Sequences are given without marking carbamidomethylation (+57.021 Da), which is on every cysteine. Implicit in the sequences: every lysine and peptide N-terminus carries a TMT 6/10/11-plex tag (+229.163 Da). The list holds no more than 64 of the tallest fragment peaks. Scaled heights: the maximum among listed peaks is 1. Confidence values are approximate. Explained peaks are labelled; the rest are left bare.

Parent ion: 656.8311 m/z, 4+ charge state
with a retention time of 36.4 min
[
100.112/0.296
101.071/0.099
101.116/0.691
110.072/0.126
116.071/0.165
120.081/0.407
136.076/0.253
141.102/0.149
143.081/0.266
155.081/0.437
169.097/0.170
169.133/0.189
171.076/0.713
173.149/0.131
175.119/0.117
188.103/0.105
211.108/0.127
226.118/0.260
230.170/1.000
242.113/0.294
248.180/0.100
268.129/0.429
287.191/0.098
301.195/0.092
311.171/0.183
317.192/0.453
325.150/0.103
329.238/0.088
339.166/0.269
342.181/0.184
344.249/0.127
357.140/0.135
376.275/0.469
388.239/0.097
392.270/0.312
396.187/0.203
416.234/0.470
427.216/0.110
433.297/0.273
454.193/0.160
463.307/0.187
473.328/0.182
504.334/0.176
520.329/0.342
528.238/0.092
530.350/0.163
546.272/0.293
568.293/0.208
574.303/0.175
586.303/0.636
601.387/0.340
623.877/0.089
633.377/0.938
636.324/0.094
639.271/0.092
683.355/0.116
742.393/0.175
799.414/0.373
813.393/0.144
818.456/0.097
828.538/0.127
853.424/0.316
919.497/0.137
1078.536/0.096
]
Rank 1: unidentified
Observed mass: 2623.295 Da

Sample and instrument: Sample species: Homo sapiens. Conditions of this sample: run type: fraction series; material: corneal stroma tissue (surgical lenticule); clinical group: myopia; tmt channels: low myopia (3 pools) and high myopia (3 pools); fraction: fraction 5. The peptides result from digestion with trypsin. The instrument in this experiment was Q Exactive; ions were fragmented by HCD.